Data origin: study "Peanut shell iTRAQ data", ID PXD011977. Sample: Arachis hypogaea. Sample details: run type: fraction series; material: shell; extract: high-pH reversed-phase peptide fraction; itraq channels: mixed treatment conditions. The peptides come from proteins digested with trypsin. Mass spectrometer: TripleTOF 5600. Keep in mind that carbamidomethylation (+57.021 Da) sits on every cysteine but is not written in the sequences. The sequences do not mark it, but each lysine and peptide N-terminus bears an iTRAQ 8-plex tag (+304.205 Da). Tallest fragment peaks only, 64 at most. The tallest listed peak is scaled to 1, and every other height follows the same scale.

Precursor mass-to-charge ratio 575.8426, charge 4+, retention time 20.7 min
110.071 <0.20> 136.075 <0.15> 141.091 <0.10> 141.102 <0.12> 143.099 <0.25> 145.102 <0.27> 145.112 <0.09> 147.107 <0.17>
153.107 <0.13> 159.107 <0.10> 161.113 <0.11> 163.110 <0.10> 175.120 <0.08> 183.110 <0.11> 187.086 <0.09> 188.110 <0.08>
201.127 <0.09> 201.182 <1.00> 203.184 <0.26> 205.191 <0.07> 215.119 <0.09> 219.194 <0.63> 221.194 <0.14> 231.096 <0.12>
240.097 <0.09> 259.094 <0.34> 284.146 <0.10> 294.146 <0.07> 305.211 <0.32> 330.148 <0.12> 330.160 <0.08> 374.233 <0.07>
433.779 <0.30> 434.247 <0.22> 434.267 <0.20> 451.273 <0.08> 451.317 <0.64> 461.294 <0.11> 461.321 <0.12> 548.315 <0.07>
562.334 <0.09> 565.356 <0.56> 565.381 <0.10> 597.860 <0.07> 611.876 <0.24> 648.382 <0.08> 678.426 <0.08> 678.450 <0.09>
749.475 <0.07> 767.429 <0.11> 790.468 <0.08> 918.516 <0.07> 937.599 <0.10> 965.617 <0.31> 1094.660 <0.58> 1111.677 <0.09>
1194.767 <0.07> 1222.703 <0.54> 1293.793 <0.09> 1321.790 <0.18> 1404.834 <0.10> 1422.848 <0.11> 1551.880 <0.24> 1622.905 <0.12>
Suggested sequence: EKVEQVTEALNK, probability 99%
Calculated mass: 2299.3515 Da; Precursor mass error: -4.4 ppm; Share of listed intensity explained: 41%; Backbone bonds with an ion: 11 of 11; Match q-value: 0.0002; From protein: Sucrose-phosphatase (Ahy_A02g005746, A0A445E7P4); Residues whose order the peaks leave open: none
Peak assignments: 305.211 cleaved tag, 433.779 b2^2, 434.247 b1, 451.317 y1, 565.356 y2, 611.876 b5^2, 678.450 y3, 749.475 y4, 767.429 b8-H2O^2, 965.617 b3, 1094.660 b4, 1222.703 b5, 1293.793 a6, 1321.790 b6, 1404.834 b7-H2O, 1422.848 b7, 1551.880 b8, 1622.905 b9